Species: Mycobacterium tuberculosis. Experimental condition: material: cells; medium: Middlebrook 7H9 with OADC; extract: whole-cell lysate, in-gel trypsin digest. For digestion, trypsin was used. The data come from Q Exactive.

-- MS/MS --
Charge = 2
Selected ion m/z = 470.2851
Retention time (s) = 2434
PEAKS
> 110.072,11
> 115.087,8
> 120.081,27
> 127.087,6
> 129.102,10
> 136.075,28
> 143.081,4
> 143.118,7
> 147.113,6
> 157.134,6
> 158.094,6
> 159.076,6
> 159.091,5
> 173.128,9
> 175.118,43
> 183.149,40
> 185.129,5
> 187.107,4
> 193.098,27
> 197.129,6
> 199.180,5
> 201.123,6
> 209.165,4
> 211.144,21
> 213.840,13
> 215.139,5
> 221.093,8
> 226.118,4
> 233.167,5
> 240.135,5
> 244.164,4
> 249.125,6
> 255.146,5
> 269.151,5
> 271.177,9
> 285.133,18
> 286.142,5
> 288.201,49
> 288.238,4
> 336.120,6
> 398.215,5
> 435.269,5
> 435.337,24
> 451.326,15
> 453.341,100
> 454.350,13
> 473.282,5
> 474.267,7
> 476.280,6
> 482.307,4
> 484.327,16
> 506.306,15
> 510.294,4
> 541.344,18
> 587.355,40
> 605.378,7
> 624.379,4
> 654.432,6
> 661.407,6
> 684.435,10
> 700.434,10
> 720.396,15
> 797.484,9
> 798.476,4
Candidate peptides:
1. AAPILADLR, high, 99%
Theoretical neutral mass: 938.5549 Da | Share of listed intensity explained: 24% | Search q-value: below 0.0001 | Precursor neutral mass: 938.556 Da | Residues the ladder does not order: A6-D7
Explained peaks: a(2) 115.087, b(2) 143.081, y(1)-NH3 158.094, y(1) 175.118, b(3) 240.135, y(2)-NH3 271.177, y(2) 288.201, y(4) 474.267, internal PILAD 510.294, y(5) 587.355, y(6) 700.434, y(7) 797.484
Apparently also in the isolation window: GYDVAFIR (2+, m/z 470.75): b(2) 221.093, b(3) 336.120, y(3) 435.269, y(4) 506.306, y(5) 605.378